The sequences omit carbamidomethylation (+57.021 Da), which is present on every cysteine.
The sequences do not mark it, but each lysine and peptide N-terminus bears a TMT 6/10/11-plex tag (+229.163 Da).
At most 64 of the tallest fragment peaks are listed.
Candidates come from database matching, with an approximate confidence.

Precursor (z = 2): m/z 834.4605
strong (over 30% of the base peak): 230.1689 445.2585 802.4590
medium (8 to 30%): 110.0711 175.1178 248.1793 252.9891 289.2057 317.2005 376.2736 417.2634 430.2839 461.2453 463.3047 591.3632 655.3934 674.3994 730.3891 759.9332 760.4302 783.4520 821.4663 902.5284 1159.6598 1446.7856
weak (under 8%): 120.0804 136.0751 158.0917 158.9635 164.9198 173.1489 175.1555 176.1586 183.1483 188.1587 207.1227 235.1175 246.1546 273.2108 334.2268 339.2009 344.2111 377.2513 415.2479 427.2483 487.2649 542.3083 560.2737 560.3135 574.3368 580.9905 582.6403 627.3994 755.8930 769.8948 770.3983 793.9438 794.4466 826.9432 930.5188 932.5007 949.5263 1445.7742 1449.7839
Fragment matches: 802.46 [precursor-CH4SO++] | 230.17 [intact tag] | 445.26 [b2+] | 317.20 [b1+] | 376.27 [y1+] | 674.40 [y4-CH4SO+] | 783.45 [b5+] | 417.26 [a2+] | 1159.66 [y8-CH4SO+] | 821.47 [y5-CH4SO+] | 463.30 [y2+] | 655.39 [b4+] | 902.53 [a6+] | 591.36 [y3+] | 289.21 [a1+] | 339.20 [internal QPL] | 427.25 [b2-H2O+] | 949.53 [y6-CH4SO+] | 574.34 [y3-NH3+] | 930.52 [b6+] | 120.08 [F immonium] | 627.40 [a4+] | 542.31 [b3+]
Sequences that fit:
1. SQPLQFM[+15.9949]QSK	firm
Chemical formula: C68[13C]8H124N16[15N]2O21S
Bond coverage: 9 of 9
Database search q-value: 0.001
From protein: E3 ubiquitin-protein ligase RNF213 (Rnf213, E9Q555)
Measured neutral mass: 1666.906 Da
Stretches of unproven order: none

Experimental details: Source species: Mus musculus. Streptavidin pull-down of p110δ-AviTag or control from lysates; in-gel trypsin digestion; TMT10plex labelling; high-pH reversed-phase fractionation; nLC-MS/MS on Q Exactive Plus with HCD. Conditions of this sample: material: CD4+ T cell blasts; extract: streptavidin affinity purification; mixed: p110δ-AviTag vs control pull-down, unstimulated vs TCR-stimulated. Protein digestion was performed with trypsin. The instrument in this experiment was Q Exactive Plus; ions were fragmented by HCD.